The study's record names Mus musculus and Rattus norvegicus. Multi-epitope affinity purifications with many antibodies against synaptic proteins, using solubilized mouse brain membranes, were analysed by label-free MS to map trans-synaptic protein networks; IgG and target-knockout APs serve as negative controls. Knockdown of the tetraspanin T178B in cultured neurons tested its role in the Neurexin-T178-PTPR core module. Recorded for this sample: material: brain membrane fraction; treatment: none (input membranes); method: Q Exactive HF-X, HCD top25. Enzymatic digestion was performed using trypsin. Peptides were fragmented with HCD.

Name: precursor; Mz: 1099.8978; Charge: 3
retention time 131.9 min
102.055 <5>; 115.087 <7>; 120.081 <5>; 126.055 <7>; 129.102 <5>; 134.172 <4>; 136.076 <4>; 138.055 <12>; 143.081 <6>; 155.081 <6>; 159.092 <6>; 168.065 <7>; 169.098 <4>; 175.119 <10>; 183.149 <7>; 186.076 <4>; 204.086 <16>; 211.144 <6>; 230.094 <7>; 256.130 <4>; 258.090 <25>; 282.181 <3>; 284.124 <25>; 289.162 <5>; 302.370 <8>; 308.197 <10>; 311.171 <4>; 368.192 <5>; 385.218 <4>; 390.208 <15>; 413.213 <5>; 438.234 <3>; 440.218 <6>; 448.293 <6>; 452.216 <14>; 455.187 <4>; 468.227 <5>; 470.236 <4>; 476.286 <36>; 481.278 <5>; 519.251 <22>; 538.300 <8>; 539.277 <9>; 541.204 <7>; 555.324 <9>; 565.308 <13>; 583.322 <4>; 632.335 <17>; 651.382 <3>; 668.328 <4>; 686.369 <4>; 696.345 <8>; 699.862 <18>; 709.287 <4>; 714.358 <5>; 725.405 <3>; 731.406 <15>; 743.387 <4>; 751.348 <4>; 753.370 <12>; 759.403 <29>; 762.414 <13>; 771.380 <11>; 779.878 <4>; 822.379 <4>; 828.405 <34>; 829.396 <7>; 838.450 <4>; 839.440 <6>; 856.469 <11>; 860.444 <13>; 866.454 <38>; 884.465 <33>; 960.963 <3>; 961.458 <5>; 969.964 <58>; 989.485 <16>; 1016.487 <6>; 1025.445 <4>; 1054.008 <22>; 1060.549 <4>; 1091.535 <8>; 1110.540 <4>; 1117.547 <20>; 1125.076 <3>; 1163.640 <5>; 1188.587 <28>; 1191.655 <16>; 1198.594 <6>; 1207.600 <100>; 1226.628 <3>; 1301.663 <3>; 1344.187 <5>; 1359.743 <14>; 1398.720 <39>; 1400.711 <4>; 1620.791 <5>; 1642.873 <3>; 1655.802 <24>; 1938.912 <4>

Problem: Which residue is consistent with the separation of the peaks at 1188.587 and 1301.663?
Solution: Peak-to-peak difference 113.076; matches leucine or isoleucine (L/I), residue mass 113.084.

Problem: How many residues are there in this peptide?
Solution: It contains 33 residues.

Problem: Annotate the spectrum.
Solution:
- 102.055: E immonium
- 155.081: int. PG
- 169.098: int. PA
- 175.119: y1
- 183.149: int. LP-CO
- 211.144: int. LP
- 230.094: int. PC[Carbamidomethyl]-CO
- 258.090: int. PC[Carbamidomethyl]
- 282.181: int. LPA
- 284.124: int. PGE
- 289.162: y2
- 308.197: int. LPP
- 385.218: a6
- 390.208: y3
- 413.213: b6
- 452.216: int. PAPGE
- 468.227: int. PC[Carbamidomethyl]PL
- 470.236: b7
- 476.286: int. PPLPA
- 519.251: y4
- 539.277: int. PLAQE
- 541.204: int. PGEPC[Carbamidomethyl]
- 555.324: a8
- 565.308: b8-H2O
- 583.322: b8
- 632.335: y5
- 668.328: int. PLAQEE
- 686.369: a9
- 696.345: b9-H2O
- 699.862: y12(2+)
- 714.358: b9
- 731.406: y6
- 743.387: a10
- 753.370: b10-H2O
- 771.380: b10
- 779.878: y13(2+)
- 828.405: y14(2+)
- 856.469: a11
- 860.444: y7
- 866.454: b11-H2O
- 884.465: b11
- 960.963: y17-H2O(2+)
- 961.458: y17-NH3(2+)
- 969.964: y17(2+)
- 989.485: y8
- 1054.008: y19(2+)
- 1060.549: b13-H2O
- 1110.540: y20(2+)
- 1117.547: y9
- 1188.587: y10
- 1191.655: b14
- 1198.594: y22-H2O(2+)
- 1207.600: y22(2+)
- 1301.663: y11
- 1359.743: b16
- 1398.720: y12
- 1642.873: b19
- 1655.802: y14
- 1938.912: y17

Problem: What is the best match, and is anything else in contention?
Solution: GGAGGLGIMGLPPLPAPGEPC[Carbamidomethyl]PLAQEEVIETNR (prob. 99%)

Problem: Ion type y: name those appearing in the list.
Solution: y1, y2, y3, y4, y5, y6, y7, y8, y9, y10, y11, y12, y13, y14, y17, y19, y20 and y22.

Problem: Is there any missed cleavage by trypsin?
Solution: Missed cleavages: none.

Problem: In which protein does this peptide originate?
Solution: Voltage-gated potassium channel KCNC3 (Kcnc3, Q63959, Mus musculus), residues 627 to 659; it is shared, with other genes numbering 1.